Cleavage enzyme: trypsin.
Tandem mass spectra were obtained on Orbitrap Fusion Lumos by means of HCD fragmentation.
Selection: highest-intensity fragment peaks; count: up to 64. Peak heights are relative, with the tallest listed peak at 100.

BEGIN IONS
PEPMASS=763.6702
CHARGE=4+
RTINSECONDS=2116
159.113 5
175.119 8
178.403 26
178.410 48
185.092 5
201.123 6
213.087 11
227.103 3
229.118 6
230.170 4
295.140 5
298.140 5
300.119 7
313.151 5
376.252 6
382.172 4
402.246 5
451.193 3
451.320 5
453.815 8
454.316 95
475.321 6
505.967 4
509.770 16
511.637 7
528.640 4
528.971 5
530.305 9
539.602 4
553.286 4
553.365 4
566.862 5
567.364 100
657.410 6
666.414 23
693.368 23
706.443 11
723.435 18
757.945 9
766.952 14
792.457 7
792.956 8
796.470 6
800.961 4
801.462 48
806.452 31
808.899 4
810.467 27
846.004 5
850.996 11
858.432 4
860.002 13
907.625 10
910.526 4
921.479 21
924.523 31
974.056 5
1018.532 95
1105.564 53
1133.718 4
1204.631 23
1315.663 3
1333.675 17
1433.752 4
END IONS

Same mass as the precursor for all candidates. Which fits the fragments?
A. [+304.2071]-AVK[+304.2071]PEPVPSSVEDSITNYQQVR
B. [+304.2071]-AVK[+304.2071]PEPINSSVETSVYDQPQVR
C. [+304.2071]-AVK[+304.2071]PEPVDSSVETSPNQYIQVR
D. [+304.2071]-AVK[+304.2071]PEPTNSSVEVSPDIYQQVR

Option D. Matches among the b and y ions: 10 for A, 8 for B, 10 for C and 25 for D.

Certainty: high
Annotated peaks: {"y1": 175.12, "y3": 402.25, "y4": 530.31, "y5": 693.37, "y6": 806.45, "y7": 921.48, "y8": 1018.53, "y8^2+": 509.77, "y9": 1105.56, "y9^2+": 553.29, "y10": 1204.63, "y11": 1333.68, "b1": 376.25, "b2": 475.32, "b3": 907.63, "b3^2+": 454.32, "b5": 1133.72, "b5^2+": 567.36, "b7^2+": 666.41, "b8^2+": 723.44, "b9^2+": 766.95, "b10^2+": 810.47, "b11^2+": 860.00, "b12^2+": 924.52, "b13^2+": 974.06, "y11-H2O": 1315.66, "b7-H2O^2+": 657.41, "b9-H2O^2+": 757.95, "b10-H2O^2+": 801.46, "b11-H2O^2+": 851.00, "internal SP": 185.09, "internal VE-CO": 201.12, "internal PD": 213.09, "internal PE": 227.10, "internal VE": 229.12, "internal PTN-H2O": 295.14, "internal SPD": 300.12, "internal PTN": 313.15}